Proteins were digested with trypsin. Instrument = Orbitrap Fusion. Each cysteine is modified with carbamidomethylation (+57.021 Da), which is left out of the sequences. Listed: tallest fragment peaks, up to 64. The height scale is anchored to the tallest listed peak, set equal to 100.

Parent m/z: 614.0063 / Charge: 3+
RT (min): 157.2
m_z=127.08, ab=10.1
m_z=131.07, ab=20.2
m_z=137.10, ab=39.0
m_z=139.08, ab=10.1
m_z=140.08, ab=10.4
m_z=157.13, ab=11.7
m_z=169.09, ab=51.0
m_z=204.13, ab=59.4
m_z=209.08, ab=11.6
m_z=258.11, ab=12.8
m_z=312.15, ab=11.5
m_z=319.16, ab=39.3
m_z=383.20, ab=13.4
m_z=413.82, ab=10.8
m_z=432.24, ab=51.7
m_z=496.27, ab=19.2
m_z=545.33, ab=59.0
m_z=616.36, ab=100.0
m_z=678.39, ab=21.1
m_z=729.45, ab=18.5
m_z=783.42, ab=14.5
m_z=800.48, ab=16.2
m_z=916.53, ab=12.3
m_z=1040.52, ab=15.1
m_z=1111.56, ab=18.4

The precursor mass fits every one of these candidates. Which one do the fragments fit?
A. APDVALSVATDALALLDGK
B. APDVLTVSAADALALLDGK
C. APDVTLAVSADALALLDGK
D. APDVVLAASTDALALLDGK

B, namely APDVLTVSAADALALLDGK.

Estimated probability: 99%
Peak labels:
ion	m/z
y2	204.13
AAD internal	258.11
PDV internal	312.15
y3	319.16
b4	383.20
y4	432.24
b5	496.27
y5	545.33
y6	616.36
b7-H2O	678.39
y7	729.45
b8	783.42
y8	800.48
b11	1040.52
b12	1111.56